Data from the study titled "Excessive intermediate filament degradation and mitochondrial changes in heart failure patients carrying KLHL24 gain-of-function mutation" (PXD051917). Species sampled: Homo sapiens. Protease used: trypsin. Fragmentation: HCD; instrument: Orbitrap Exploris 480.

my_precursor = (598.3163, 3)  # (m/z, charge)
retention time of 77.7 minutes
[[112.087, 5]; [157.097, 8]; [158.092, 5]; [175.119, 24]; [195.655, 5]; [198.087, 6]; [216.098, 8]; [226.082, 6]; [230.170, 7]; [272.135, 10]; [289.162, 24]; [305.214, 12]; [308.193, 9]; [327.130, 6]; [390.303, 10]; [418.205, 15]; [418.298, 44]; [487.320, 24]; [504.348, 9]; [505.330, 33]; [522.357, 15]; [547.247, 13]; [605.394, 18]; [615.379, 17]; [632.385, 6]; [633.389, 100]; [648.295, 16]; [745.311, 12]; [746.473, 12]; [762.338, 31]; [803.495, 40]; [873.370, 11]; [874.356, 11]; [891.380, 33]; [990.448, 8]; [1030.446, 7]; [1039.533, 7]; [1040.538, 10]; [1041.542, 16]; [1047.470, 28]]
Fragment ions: 175.119 y1, 289.162 y2, 418.205 y3, 547.247 y4, 648.295 y5, 762.338 y6, 891.380 y7, 990.448 y8, 1047.470 y9, 418.298 b1, 505.330 b2, 633.389 b3, 746.473 b4, 803.495 b5, 158.092 y1-NH3, 272.135 y2-NH3, 745.311 y6-NH3, 873.370 y7-H2O, 874.356 y7-NH3, 1030.446 y9-NH3, 487.320 b2-H2O, 615.379 b3-H2O, 390.303 a1, 605.394 a3, 157.097 internal GV, 198.087 internal SQ-H2O, 216.098 internal SQ, 112.087 imm. R-NH3, 305.214 whole tag
Assignment: (tmtpro)-LSQIGVENTEENR 99%
Modifications: a TMTpro tag on the N-terminus; Precursor mass error: -0.9 ppm; Backbone bonds with an ion: 12 of 12; Source protein: Fructose-bisphosphate aldolase C (ALDOC, P09972); Protein positions: 44-56; Organism: Homo sapiens